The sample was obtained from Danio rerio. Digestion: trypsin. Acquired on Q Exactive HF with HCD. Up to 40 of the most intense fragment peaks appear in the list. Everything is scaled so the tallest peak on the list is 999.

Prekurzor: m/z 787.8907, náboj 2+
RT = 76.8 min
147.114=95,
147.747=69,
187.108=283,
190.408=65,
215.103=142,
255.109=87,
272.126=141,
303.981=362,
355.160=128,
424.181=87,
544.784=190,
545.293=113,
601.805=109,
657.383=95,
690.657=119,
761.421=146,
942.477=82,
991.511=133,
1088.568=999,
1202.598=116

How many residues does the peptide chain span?
It has 14 residues.

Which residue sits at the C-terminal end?
That is lysine (K).

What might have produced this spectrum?
1. DVGTNPTELQEMLK (prob. 0.99)

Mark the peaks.
147.11 y1; 187.11 a2; 215.10 b2; 272.13 b3; 355.16 b4-H2O; 544.78 y9 2+; 601.81 y10 2+; 761.42 y6; 991.51 y8; 1088.57 y9; 1202.60 y10

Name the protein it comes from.
MAGUK p55 subfamily member 6b isoform X1 (pals2b, A0A8M2BHB1), residues 223 to 236.

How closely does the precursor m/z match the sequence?
The calculated m/z is 787.8902, so the error is +0.7 ppm.